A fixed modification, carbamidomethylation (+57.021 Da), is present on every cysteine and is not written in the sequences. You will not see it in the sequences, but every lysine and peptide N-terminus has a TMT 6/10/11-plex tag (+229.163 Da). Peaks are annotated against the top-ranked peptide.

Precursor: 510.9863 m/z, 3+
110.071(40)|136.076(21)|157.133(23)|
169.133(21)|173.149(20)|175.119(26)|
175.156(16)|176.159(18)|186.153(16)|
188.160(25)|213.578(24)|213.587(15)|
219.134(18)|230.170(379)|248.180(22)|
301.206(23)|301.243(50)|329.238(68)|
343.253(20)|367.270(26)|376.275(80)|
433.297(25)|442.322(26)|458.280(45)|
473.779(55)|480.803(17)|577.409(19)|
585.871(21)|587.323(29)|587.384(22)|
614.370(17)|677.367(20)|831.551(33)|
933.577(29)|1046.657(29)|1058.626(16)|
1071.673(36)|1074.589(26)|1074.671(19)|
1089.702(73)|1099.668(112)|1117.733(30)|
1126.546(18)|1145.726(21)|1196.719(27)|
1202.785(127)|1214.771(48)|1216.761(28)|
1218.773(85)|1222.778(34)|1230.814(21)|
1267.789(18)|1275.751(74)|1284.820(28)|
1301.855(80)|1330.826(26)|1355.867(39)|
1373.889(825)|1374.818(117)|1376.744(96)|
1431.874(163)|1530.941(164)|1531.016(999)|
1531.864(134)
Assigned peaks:
| m/z | ion |
|---|---|
| 219.134 | y2 |
| 585.871 | y8++ |
| 831.551 | b3 |
| 480.803 | b4++ |
| 1099.668 | b5-NH3 |
| 1196.719 | b6-NH3 |
| 1530.941 | prec |
| 230.170 | intact tag |
Hits:
1. MKIERPVTV: 0.60

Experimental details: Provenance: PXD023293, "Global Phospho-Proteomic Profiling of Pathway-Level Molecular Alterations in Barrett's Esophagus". The sample is from Homo sapiens. The sample: material: esophageal biopsy; multiplexed: Barrett's esophagus, paired adjacent normal and non-Barrett's control biopsies. Digest: trypsin. Acquisition was done on Q Exactive HF-X. These are deconvoluted peaks, so an ion of higher charge, the precursor included, can appear at its 1+ m/z.